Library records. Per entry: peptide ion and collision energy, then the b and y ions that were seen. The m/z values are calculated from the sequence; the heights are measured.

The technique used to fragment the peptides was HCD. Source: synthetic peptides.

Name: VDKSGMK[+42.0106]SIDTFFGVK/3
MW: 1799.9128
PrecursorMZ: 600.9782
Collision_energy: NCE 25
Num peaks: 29
147.113 5 y(1)
215.103 9 b(2)
244.129 2 b(5)++
303.203 6 y(3)
343.198 1 b(3)
349.697 1 y(6)++
394.702 15 b(7)++
407.211 1 y(7)++
430.230 2 b(4)
438.218 18 b(8)++
450.271 6 y(4)
463.753 6 y(8)++
494.760 3 b(9)++
507.269 1 y(9)++
552.274 9 b(10)++
592.322 10 y(10)++
597.340 8 y(5)
602.798 1 b(11)++
618.292 9 b(6)
698.387 24 y(6)
729.869 1 y(13)++
788.397 13 b(7)
793.916 23 y(14)++
813.414 100 y(7)
851.429 51 y(15)++
875.429 24 b(8)
926.498 23 y(8)
988.513 1 b(9)
1013.530 36 y(9)

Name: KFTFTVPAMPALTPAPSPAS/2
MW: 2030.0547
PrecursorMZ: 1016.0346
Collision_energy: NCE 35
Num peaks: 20
177.087 3 y(2)
274.140 100 y(3)
276.171 3 b(2)
361.172 12 y(4)
377.218 4 b(3)
458.225 51 y(5)
524.287 4 b(4)
529.262 6 y(6)
596.315 1 b(11)++
625.334 3 b(5)
626.314 31 y(7)
724.403 20 b(6)
727.362 8 y(8)
821.456 1 b(7)
892.493 5 b(8)
1008.536 4 y(11)
1023.533 13 b(9)
1191.623 2 b(11)
1304.707 1 b(12)
1405.755 2 b(13)

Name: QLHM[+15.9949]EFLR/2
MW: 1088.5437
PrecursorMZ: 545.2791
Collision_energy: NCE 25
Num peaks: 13
175.119 14 y(1)
242.150 7 b(2)
288.203 4 y(2)
379.209 10 b(3)
424.708 100 y(6)++
435.271 10 y(3)
481.250 11 y(7)++
564.314 13 y(4)
655.287 2 b(5)
711.349 26 y(5)
848.408 40 y(6)
915.439 3 b(7)
961.492 1 y(7)

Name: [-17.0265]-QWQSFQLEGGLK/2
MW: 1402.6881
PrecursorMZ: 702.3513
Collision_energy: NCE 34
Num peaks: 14
147.113 33 y(1)
260.197 8 y(2)
298.119 76 b(2)
317.218 17 y(3)
374.240 87 y(4)
426.177 68 b(3)
503.282 62 y(5)
513.209 28 b(4)
616.366 70 y(6)
660.278 7 b(5)
744.425 55 y(7)
891.493 44 y(8)
978.525 100 y(9)
1106.584 2 y(10)

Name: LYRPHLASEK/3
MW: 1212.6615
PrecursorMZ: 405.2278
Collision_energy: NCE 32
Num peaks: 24
147.113 45 y(1)
217.132 2 b(3)++
274.158 2 y(5)++
276.155 14 y(2)
277.155 5 b(2)
334.187 61 b(5)++
342.687 4 y(6)++
363.187 34 y(3)
390.729 27 b(6)++
426.248 20 b(7)++
433.256 15 b(3)
434.225 42 y(4)
469.264 17 y(8)++
469.764 21 b(8)++
530.309 7 b(4)
534.285 2 b(9)++
547.309 21 y(5)
550.796 69 y(9)++
667.367 100 b(5)
684.367 4 y(6)
780.452 6 b(6)
781.420 14 y(7)
851.489 4 b(7)
938.521 2 b(8)

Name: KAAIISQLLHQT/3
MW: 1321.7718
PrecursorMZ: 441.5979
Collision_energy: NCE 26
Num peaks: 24
120.066 5 y(1)
200.139 1 b(2)
248.124 11 y(2)
249.176 3 b(5)++
249.637 1 y(4)++
271.176 4 b(3)
292.692 9 b(6)++
306.179 9 y(5)++
356.721 2 b(7)++
370.208 3 y(6)++
384.261 100 b(4)
385.183 38 y(3)
413.263 2 b(8)++
413.725 5 y(7)++
497.345 58 b(5)
498.267 49 y(4)
538.335 1 b(10)++
584.377 11 b(6)
602.364 2 b(11)++
611.351 42 y(5)
712.435 28 b(7)
739.410 8 y(6)
825.519 4 b(8)
826.442 9 y(7)

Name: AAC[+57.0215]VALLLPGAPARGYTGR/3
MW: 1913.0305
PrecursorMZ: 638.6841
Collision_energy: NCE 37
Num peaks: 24
143.081 6 b(2)
175.119 10 y(1)
232.140 1 y(2)
303.112 34 b(3)
333.188 1 y(3)
402.181 8 b(4)
439.236 6 y(8)++
473.218 7 b(5)
474.754 3 y(9)++
503.265 3 y(10)++
551.791 100 y(11)++
553.273 7 y(5)
586.302 4 b(6)
608.333 60 y(12)++
664.875 56 y(13)++
699.386 3 b(7)
721.417 54 y(14)++
756.936 90 y(15)++
806.470 28 y(16)++
877.464 2 y(8)
886.485 7 y(17)++
1005.522 2 y(10)
1102.575 18 y(11)
1215.659 2 y(12)

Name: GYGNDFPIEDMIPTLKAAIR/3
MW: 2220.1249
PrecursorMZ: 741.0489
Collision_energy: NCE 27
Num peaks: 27
175.119 4 y(1)
221.092 7 b(2)
278.114 4 b(3)
392.156 2 b(4)
430.277 3 y(4)
435.282 12 y(8)++
507.183 5 b(5)
557.344 2 y(10)++
558.372 2 y(5)
614.858 3 y(11)++
654.252 4 b(6)
679.379 5 y(12)++
735.921 4 y(13)++
772.504 1 y(7)
784.447 100 y(14)++
857.982 22 y(15)++
869.557 36 y(8)
915.495 12 y(16)++
972.517 4 y(17)++
982.641 3 y(9)
1001.027 21 y(18)++
1108.458 1 b(10)
1113.681 3 y(10)
1228.708 2 y(11)
1239.499 1 b(11)
1357.751 3 y(12)
1567.888 2 y(14)

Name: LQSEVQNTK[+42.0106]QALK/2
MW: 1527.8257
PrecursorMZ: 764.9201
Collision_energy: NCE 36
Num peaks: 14
147.113 34 y(1)
242.150 100 b(2)
260.197 32 y(2)
329.182 18 b(3)
331.234 17 y(3)
458.225 10 b(4)
459.293 37 y(4)
629.398 36 y(5)
730.446 27 y(6)
844.489 40 y(7)
972.547 51 y(8)
1071.616 35 y(9)
1200.658 19 y(10)
1287.690 64 y(11)

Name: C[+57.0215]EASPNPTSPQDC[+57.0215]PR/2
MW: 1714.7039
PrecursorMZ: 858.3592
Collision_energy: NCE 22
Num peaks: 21
272.172 9 y(2)
290.081 14 b(2)
361.118 25 b(3)
432.202 13 y(3)
448.150 77 b(4)
547.229 3 y(4)
634.788 52 y(11)++
659.245 32 b(6)
678.304 27 y(12)++
713.823 18 y(13)++
772.341 62 y(6)
857.346 12 b(8)
859.373 26 y(7)
944.378 36 b(9)
960.420 3 y(8)
1057.473 63 y(9)
1171.516 3 y(10)
1268.569 100 y(11)
1284.516 5 b(12)
1355.601 19 y(12)
1426.638 9 y(13)

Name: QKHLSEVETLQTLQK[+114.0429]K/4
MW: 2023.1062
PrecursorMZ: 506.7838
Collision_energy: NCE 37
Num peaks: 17
147.113 40 y(1)
257.161 16 b(2)
315.700 7 y(4)++
362.193 6 b(6)++
389.251 94 y(2)
394.220 18 b(3)
411.727 17 b(7)++
476.248 27 b(8)++
517.309 65 y(3)
526.772 33 b(9)++
630.393 65 y(4)
723.378 12 b(6)
731.441 100 y(5)
822.447 20 b(7)
859.500 12 y(6)
951.489 12 b(8)
1052.537 14 b(9)

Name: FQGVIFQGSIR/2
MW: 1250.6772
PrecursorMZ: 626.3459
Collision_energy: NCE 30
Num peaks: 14
175.119 9 y(1)
276.134 46 b(2)
288.203 2 y(2)
333.156 30 b(3)
375.235 2 y(3)
432.224 6 b(4)
432.257 8 y(4)
545.308 2 b(5)
560.315 15 y(5)
707.383 46 y(6)
820.468 63 y(7)
919.536 9 y(8)
976.557 100 y(9)
1104.616 1 y(10)

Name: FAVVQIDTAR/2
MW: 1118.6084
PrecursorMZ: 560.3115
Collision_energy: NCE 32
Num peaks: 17
175.119 8 y(1)
219.113 100 b(2)
246.156 3 y(2)
318.181 47 b(3)
347.204 21 y(3)
352.190 4 y(6)++
401.725 5 y(7)++
417.250 5 b(4)
451.259 1 y(8)++
462.231 25 y(4)
545.308 2 b(5)
575.315 48 y(5)
658.392 2 b(6)
703.373 96 y(6)
802.442 99 y(7)
901.510 45 y(8)
972.547 11 y(9)

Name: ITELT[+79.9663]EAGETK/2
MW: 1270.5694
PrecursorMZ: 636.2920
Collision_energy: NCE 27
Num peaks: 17
147.113 18 y(1)
215.139 100 b(2)
248.160 43 y(2)
344.182 41 b(3)
377.203 6 y(3)
434.225 36 y(4)
457.266 13 b(4)
464.705 6 y(8)++
505.262 51 y(5)
529.226 21 y(9)++
579.750 59 y(10)++
634.304 36 y(6)
815.318 41 y(7)
928.402 48 y(8)
1024.423 6 b(9)
1057.445 49 y(9)
1158.493 75 y(10)